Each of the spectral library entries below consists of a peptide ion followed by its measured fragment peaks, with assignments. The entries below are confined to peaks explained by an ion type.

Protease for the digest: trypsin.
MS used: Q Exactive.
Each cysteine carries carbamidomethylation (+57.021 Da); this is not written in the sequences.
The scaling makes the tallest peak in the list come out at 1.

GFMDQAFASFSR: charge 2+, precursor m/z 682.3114
• m/z 101.070 (0.14) = immonium Q
• m/z 104.054 (0.53) = immonium M
• m/z 112.087 (0.03) = immonium R-NH3
• m/z 120.081 (1.00) = immonium F
• m/z 158.093 (0.12) = y1-NH3+
• m/z 175.119 (0.31) = y1+
• m/z 177.103 (0.77) = a2+
• m/z 191.118 (0.04) = int. AF-CO
• m/z 205.098 (0.34) = b2+
• m/z 216.099 (0.03) = int. DQ-CO
• m/z 219.080 (0.05) = int. MD-CO
• m/z 219.113 (0.09) = int. AF
• m/z 235.109 (0.05) = int. SF
• m/z 244.093 (0.16) = int. DQ
• m/z 245.126 (0.17) = y2-NH3+
• m/z 247.075 (0.10) = int. MD
• m/z 262.151 (0.08) = y2+
• m/z 288.134 (0.03) = int. FAS-H2O
• m/z 306.145 (0.03) = int. FAS
• m/z 315.131 (0.12) = int. DQA
• m/z 375.132 (0.06) = int. MDQ
• m/z 392.194 (0.05) = y3-NH3+
• m/z 409.219 (0.10) = y3+
• m/z 451.166 (0.03) = b4+
• m/z 479.223 (0.05) = y4-NH3+
• m/z 496.253 (0.26) = y4+
• m/z 567.289 (0.38) = y5+
• m/z 714.359 (0.67) = y6+
• m/z 785.395 (0.72) = y7+
• m/z 896.427 (0.19) = y8-NH3+
• m/z 913.448 (0.47) = y8+
• m/z 1028.485 (0.46) = y9+
ID confidence: 0.99

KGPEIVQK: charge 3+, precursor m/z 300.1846
• m/z 101.071 (0.07) = immonium Q
• m/z 101.108 (0.05) = a1+
• m/z 102.056 (0.28) = immonium E
• m/z 129.103 (1.00) = y1-H2O+
• m/z 130.087 (0.25) = y1-NH3+
• m/z 147.113 (0.35) = y1+
• m/z 169.098 (0.07) = b2-NH3+
• m/z 186.124 (0.16) = b2+
• m/z 187.624 (0.04) = y3++
• m/z 257.161 (0.50) = y2-H2O+
• m/z 258.145 (0.73) = y2-NH3+
• m/z 266.150 (0.03) = b3-NH3+
• m/z 275.173 (0.22) = y2+
• m/z 283.177 (0.07) = b3+
• m/z 284.124 (0.26) = int. GPE
• m/z 340.187 (0.02) = int. PEI
• m/z 374.241 (0.38) = y3+
• m/z 384.225 (0.07) = a4+
• m/z 394.210 (0.14) = b4-H2O+
• m/z 395.197 (0.06) = b4-NH3+
• m/z 412.220 (0.35) = b4+
• m/z 487.327 (0.03) = y4+
• m/z 497.310 (0.12) = a5+
• m/z 525.303 (0.07) = b5+
• m/z 598.358 (0.02) = y5-H2O+
ID confidence: 0.99